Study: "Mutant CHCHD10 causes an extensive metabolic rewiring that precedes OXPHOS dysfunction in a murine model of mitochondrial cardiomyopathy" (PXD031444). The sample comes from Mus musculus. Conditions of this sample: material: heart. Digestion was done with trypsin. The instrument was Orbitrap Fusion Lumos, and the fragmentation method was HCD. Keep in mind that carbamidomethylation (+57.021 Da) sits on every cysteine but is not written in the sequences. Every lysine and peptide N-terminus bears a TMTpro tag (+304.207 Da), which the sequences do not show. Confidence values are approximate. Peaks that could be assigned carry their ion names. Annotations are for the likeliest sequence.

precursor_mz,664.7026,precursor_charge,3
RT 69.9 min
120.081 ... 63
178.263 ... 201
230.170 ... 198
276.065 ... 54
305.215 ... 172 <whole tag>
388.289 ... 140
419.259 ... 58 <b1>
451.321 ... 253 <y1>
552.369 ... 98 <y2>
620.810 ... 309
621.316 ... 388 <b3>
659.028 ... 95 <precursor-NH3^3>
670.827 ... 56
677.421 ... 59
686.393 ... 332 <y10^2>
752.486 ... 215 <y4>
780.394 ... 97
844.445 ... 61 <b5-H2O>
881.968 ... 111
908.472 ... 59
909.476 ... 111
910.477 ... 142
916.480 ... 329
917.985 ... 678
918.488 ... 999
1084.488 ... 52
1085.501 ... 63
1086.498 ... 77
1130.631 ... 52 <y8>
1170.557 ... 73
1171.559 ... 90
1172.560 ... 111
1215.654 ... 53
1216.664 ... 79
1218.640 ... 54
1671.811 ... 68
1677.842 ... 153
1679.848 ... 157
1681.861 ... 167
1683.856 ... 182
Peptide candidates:
1) NSDIQGALDSITK with a sodium ion in place of a proton (+21.982 Da); the site is not settled (90%)
Taxon: Mus musculus